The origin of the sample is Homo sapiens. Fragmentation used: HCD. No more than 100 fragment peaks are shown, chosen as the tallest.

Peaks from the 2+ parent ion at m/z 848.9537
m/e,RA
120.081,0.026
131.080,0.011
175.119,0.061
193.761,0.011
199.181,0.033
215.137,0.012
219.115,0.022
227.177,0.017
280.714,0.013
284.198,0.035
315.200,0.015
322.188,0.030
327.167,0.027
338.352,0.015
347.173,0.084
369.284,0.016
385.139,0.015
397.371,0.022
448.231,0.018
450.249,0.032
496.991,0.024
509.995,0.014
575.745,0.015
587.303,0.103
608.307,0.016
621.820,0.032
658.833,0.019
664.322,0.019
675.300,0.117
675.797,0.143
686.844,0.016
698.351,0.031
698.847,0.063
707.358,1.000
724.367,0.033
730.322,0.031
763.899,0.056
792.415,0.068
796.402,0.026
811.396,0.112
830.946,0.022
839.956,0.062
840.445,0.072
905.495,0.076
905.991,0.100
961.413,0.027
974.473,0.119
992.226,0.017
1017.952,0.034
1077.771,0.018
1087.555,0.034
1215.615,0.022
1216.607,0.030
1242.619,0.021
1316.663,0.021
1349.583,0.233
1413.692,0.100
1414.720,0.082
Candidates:
  LGIPTQLYSHHFQR: 99%
Modifications: none
Elemental formula: C78H117N23O20
Species: Homo sapiens
Order not fixed by the main ion series: F12-Q13
Labelled peaks: y11²⁺ 707.358, y7 974.473, y6 811.396, y4 587.303, y11 1413.692, prec-NH3²⁺ 840.445, y13²⁺ 792.415, y11-NH3²⁺ 698.847, prec-H2O²⁺ 839.956, y1 175.119, y12²⁺ 763.899, b3 284.198, y8 1087.555, y5 724.367, y3 450.249, y11-H2O²⁺ 698.351, internal PTQ 327.167, imm. F 120.081, y9 1215.615, y10 1316.663, y10²⁺ 658.833, y9²⁺ 608.307